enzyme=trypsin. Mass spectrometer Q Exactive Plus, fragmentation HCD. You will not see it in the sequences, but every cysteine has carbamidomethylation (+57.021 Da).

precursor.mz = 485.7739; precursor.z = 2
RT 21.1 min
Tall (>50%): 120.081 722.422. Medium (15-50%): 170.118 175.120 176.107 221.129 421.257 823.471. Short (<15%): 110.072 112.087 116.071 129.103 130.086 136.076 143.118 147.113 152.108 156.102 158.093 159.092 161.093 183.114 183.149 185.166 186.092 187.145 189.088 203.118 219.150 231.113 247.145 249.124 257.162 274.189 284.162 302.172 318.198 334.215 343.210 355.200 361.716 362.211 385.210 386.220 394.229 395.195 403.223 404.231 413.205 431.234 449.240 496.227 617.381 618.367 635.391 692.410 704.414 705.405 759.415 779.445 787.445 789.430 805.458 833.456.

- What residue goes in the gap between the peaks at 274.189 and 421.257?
  The spacing comes out at 147.068. That corresponds to phenylalanine (F), residue mass 147.068.

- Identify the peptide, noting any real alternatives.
  FTSK[hydroxyisobutyryl]FVR
Reliability: highly likely

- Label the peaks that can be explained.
  y1 = 175.120; y2 = 274.189; y3 = 421.257; y4 = 635.391; y4++ = 318.198; y5 = 722.422; y5++ = 361.716; y6 = 823.471; b2 = 249.124; y1-NH3 = 158.093; y2-NH3 = 257.162; y3-NH3 = 404.231; y4-H2O = 617.381; y4-NH3 = 618.367; y5-H2O = 704.414; y6-H2O = 805.458; b2-H2O = 231.113; a2 = 221.129; TS-CO internal = 161.093; TS internal = 189.088; FV-CO internal = 219.150; FV internal = 247.145; SK[hydroxyisobutyryl]-H2O internal = 284.162; SK[hydroxyisobutyryl] internal = 302.172; K[hydroxyisobutyryl]F-CO internal = 334.215; K[hydroxyisobutyryl]F internal = 362.211; TSK[hydroxyisobutyryl]-H2O internal = 385.210; TSK[hydroxyisobutyryl] internal = 403.223; SK[hydroxyisobutyryl]F-H2O internal = 431.234; SK[hydroxyisobutyryl]F internal = 449.240; immonium R-NH3 = 112.087; immonium F = 120.081

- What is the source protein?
  Serine/threonine-protein kinase MARK2 (Mark2, Q05512), residues 635 to 641.

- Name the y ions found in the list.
  y1, y2, y3, y4, y5 and y6.

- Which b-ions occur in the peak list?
  b2.

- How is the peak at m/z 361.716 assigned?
  Identity of m/z 361.716: y5++ - the last 5 residues (SKFVR), charge 2+.